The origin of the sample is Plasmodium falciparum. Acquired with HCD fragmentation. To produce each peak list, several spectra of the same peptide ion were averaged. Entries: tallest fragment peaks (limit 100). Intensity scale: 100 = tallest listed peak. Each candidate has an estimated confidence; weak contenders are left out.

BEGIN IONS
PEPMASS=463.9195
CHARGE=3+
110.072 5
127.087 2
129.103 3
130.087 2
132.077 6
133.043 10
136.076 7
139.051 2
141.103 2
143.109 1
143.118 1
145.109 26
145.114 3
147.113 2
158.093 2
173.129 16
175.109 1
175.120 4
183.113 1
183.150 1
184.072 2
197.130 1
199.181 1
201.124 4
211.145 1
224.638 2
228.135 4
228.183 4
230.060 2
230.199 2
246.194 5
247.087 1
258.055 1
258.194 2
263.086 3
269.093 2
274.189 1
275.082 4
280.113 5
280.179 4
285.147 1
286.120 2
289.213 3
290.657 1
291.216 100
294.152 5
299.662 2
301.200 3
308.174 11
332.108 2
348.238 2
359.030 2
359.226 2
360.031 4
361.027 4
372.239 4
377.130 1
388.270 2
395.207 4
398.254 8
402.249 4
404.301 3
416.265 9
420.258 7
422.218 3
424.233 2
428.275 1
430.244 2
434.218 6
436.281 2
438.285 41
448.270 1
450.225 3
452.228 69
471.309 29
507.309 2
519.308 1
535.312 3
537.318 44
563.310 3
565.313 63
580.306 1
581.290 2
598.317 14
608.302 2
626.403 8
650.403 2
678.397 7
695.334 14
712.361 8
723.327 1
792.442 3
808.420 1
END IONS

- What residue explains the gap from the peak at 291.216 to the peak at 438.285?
  It works out to 147.069, which fits phenylalanine (F) (residue mass 147.068).

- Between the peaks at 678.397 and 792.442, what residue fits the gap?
  The gap is 114.045, which matches asparagine (N), residue mass 114.043.

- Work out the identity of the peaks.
  291.216 y1+ | 438.285 y2+ | 598.317 y3+ | 299.662 y3++ | 712.361 y4+ | 308.174 b1+ | 395.207 b2+ | 452.228 b3+ | 565.313 b4+ | 678.397 b5+ | 792.442 b6+ | 274.189 y1-NH3+ | 580.306 y3-H2O+ | 581.290 y3-NH3+ | 695.334 y4-NH3+ | 808.420 y5-NH3+ | 434.218 b3-H2O+ | 280.179 a1+ | 424.233 a3+ | 537.318 a4+ | 650.403 a5+ | 228.135 internal-IN | 247.087 internal-NC(cam)-CO | 275.082 internal-NC(cam) | 133.043 imm C(cam) | 136.076 imm Y | 145.109 intact tag

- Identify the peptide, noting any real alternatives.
  (itraq4)-YSGLINC(cam)FK(itraq4), high, 99%

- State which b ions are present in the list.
  b1, b2, b3, b4, b5 and b6.

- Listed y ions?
  y1, y2, y3 and y4.